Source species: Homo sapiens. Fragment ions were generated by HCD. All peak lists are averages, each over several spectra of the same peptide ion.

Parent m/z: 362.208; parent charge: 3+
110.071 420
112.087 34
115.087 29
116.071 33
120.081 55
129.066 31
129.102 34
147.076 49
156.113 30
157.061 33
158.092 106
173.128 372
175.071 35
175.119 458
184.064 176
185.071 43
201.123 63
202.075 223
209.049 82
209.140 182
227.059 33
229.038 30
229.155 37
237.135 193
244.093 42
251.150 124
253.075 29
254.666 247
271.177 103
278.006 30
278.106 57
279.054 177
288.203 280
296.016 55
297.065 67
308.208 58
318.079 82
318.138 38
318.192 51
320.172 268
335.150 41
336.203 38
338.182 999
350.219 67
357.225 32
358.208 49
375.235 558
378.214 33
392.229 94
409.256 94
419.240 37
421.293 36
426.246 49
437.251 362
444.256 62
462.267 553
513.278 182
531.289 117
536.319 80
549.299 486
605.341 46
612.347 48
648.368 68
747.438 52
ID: SLHVVSSSLR
Conf.: 0.99
Alternatives: n/a
Bond coverage: 8 of 9
From protein: Keratin-associated protein 26-1 (KRTAP26-1, Q6PEX3)
Residues: 175-184
Protein's organism: Homo sapiens
Residues whose order the peaks leave open: S1-L2
Matched peaks:
m/z 175.119: y1
m/z 288.203: y2
m/z 375.235: y3
m/z 462.267: y4
m/z 549.299: y5
m/z 648.368: y6
m/z 747.438: y7
m/z 201.123: b2
m/z 338.182: b3
m/z 437.251: b4
m/z 536.319: b5
m/z 158.092: y1-NH3
m/z 271.177: y2-NH3
m/z 357.225: y3-H2O
m/z 358.208: y3-NH3
m/z 444.256: y4-H2O
m/z 531.289: y5-H2O
m/z 320.172: b3-H2O
m/z 419.240: b4-H2O
m/z 605.341: b6-H2O
m/z 173.128: a2
m/z 409.256: a4
m/z 147.076: int SS-CO
m/z 157.061: int SS-H2O
m/z 175.071: int SS
m/z 209.140: int HV-CO
m/z 237.135: int HV
m/z 251.150: int LH
m/z 336.203: int HVV
m/z 350.219: int LHV
m/z 110.071: immonium H
m/z 112.087: immonium R-NH3